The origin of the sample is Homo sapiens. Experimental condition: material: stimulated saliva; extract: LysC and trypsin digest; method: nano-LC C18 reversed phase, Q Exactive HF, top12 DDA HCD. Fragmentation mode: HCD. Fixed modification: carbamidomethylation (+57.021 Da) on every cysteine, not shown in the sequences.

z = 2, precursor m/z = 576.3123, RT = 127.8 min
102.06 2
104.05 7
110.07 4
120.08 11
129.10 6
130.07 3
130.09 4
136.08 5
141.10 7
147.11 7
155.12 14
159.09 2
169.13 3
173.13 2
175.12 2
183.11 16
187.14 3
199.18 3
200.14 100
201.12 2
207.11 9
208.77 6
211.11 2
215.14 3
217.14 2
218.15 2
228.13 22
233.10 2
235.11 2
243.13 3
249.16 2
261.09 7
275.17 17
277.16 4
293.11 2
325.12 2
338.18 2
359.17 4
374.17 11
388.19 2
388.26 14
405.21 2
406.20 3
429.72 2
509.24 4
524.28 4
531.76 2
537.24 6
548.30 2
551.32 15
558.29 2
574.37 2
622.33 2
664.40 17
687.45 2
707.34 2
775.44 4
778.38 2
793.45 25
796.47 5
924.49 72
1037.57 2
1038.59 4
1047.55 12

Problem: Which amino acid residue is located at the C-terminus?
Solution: It is lysine (K).

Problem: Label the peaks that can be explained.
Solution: y1+ +K at 147.11, y2+ +A at 218.15, y3+ +G at 275.17, y4+ +L at 388.26, y5+ +Y at 551.32, y6+ +L at 664.40, y7+ +E at 793.45, y8+ +M at 924.49, y9+ +I at 1037.57, b2+ +NI at 228.13, b3+ +M at 359.17, y1-H2O+ at 129.10, y1-NH3+ at 130.09, y2-NH3+ at 201.12, y7-H2O+ at 775.44, b2-NH3+ at 211.11, a2+ at 200.14, int. EL-CO at 215.14, int. ME-CO at 233.10, int. EL at 243.13, int. LY-CO at 249.16, int. ME at 261.09, int. LY at 277.16, int. IME at 374.17, int. ELY-H2O at 388.19, int. YLGA at 405.21, int. ELY at 406.20, int. MELY at 537.24, imm E at 102.06, imm M at 104.05, imm Y at 136.08

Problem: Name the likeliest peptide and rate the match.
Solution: NIMELYLGAK
Confidence: very high

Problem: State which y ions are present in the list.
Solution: y1, y2, y3, y4, y5, y6, y7, y8 and y9.